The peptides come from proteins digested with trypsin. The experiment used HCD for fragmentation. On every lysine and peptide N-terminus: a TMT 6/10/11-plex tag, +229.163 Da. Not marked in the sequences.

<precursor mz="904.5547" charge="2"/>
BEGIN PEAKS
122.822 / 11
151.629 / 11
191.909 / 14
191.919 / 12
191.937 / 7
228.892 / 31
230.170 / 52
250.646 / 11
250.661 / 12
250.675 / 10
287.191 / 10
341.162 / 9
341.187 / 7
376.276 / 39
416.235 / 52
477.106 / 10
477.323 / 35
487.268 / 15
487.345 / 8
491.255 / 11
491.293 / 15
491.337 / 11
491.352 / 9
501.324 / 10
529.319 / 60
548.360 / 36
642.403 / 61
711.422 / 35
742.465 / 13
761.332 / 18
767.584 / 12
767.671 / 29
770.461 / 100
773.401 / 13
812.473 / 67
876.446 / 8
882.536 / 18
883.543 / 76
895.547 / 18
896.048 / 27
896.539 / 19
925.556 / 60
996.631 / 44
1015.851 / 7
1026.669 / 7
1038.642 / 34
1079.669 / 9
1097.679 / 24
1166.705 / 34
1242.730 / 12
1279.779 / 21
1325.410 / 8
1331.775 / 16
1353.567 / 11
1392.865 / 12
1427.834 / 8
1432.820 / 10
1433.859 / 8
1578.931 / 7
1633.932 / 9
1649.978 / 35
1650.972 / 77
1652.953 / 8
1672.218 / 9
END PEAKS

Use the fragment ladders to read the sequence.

In neutral form, the 2+ precursor at m/z 904.5547 has a mass of 1807.095 Da.

In the y series, reading runs from the C-terminus and begins at water plus a proton (19.018):
y1 376.276: +357.258 = K(+229.16)
y2 477.323: +101.047 = T
y3 548.360: +71.037 = A
y4 711.422: +163.062 = Y
y5 812.473: +101.051 = T
y6 925.556: +113.083 = L/I
y7 1038.642: +113.086 = L/I
y8 1166.705: +128.063 = Q
y9 1279.779: +113.074 = L/I
y10 1392.865: +113.086 = L/I
MH+ - last y ion: 415.24 = perhaps W, or A + D, or E + G, after taking off the terminal +229.16 (order unknown)

b ladder, read from the N-terminal end, beginning with a proton (1.007):
b1 287.191: +286.184 = G with the terminal +229.16
b2 416.235: +129.044 = E
b3 529.319: +113.084 = L/I
b4 642.403: +113.084 = L/I
b5 770.461: +128.058 = Q
b6 883.543: +113.082 = L/I
b7 996.631: +113.088 = L/I
b8 1097.679: +101.048 = T
b10 1331.775: +234.096 = perhaps A + Y, or F + S, or H + P (order unknown)
b11 1432.820: +101.045 = T
From the final b ion to the full peptide (MH+, water subtracted): 357.27 = K(+229.16)

Matched to GELLQIITYATK, 1807.086 Da calc. Note that the steps do not separate L from I.

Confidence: 0.99
Annotated peaks: {"230.170": "whole tag", "287.191": "b1", "376.276": "y1", "416.235": "b2", "477.323": "y2", "501.324": "a3", "529.319": "b3", "548.360": "y3", "642.403": "b4", "711.422": "y4", "742.465": "a5", "770.461": "b5", "812.473": "y5", "883.543": "b6", "895.547": "prec-18^2", "896.048": "prec-18^2+i", "925.556": "y6", "996.631": "b7", "1038.642": "y7", "1079.669": "b8-18", "1097.679": "b8", "1166.705": "y8", "1242.730": "b9-18", "1279.779": "y9", "1331.775": "b10", "1392.865": "y10", "1432.820": "b11"}